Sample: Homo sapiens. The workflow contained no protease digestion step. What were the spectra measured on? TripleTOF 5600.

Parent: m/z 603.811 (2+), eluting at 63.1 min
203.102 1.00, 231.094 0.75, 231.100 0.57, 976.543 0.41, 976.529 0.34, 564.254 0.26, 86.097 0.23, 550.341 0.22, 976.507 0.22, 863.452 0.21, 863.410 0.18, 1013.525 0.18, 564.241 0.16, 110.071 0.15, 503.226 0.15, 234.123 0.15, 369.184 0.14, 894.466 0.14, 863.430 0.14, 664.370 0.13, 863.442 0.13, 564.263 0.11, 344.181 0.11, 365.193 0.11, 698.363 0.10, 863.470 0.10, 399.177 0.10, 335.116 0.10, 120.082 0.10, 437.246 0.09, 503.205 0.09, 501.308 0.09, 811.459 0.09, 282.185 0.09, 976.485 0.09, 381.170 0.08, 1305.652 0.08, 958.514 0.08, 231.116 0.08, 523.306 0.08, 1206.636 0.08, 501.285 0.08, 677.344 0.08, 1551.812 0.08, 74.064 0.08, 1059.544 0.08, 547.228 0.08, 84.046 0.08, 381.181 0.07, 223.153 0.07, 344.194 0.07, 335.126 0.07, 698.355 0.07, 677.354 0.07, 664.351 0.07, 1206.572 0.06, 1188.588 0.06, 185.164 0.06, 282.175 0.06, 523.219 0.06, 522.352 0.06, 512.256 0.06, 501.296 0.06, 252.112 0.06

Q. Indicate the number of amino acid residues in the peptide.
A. 10 residues in total.

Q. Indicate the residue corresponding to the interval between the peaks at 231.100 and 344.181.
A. Gap: 113.081 | Match: leucine or isoleucine (L/I) | Residue mass: 113.084

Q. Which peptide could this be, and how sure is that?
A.
1. TELSVLHNFF (confidence 0.99)

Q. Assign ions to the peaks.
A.
| m/z | ion |
|---|---|
| 84.05 | imm E-H2O |
| 86.10 | imm L/I |
| 110.07 | imm H |
| 120.08 | imm F |
| 203.10 | a2 |
| 231.10 | b2 |
| 344.18 | b3 |
| 365.19 | internal LHN |
| 399.18 | internal HNF |
| 547.23 | y4-NH3 |
| 564.25 | y4 |
| 677.34 | y5 |
| 863.44 | y7 |
| 894.47 | b8 |
| 958.51 | y8-H2O |
| 976.53 | y8 |

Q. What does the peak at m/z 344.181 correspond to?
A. The peak at m/z 344.181 is the ion b3, which here means the first 3 residues (TEL), charge 1+.

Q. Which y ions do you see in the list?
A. y4, y5, y7 and y8.

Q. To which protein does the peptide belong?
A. Negative elongation factor B (NELFB, Q8WX92), residues 179 to 188.

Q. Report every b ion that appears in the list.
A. b2, b3 and b8.